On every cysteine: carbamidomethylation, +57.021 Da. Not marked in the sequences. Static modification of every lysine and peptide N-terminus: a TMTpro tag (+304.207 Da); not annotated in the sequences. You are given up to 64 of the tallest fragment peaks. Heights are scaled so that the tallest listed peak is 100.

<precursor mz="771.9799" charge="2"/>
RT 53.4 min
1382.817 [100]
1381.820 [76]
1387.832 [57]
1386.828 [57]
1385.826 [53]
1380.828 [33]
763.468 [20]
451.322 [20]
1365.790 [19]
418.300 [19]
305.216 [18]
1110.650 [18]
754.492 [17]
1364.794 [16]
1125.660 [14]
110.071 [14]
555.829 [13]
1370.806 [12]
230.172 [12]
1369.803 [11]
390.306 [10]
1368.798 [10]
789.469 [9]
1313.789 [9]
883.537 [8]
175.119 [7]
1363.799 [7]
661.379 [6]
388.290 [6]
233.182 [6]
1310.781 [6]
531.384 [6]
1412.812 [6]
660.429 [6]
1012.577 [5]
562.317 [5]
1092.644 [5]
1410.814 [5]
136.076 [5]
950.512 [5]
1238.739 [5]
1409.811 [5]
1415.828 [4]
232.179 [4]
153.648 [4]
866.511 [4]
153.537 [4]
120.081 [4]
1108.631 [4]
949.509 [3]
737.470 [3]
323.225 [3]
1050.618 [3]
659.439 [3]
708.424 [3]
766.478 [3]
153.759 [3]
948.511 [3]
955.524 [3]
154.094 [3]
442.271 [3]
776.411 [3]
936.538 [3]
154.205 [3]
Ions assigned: immonium F 120.08, cleaved tag 305.22, a1 390.31, b1 418.30, y4^2 442.27, y1 451.32, b2 531.38, b3 660.43, y3-NH3 737.47, y3 754.49, prec-NH3^2 763.47, b4 789.47, y4-NH3 866.51, y4 883.54, b5 936.54, y5 1012.58, b6 1092.64, y6-NH3 1108.63, y6 1125.66
First choice: ILEEFRK [0.99]
Modifications: only the fixed ones
Precursor mass error: +1.7 ppm
Matched intensity: 22%
Cleavages seen: 6 of 6
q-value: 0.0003
Protein's organism: Homo sapiens
Observed mass: 1541.945 Da
Stretches of unproven order: none

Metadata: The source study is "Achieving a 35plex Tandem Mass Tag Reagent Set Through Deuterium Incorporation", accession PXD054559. The sample was prepared from Homo sapiens. Conditions of this sample: material: cells. The protease used was trypsin. Precursor fragmentation: HCD.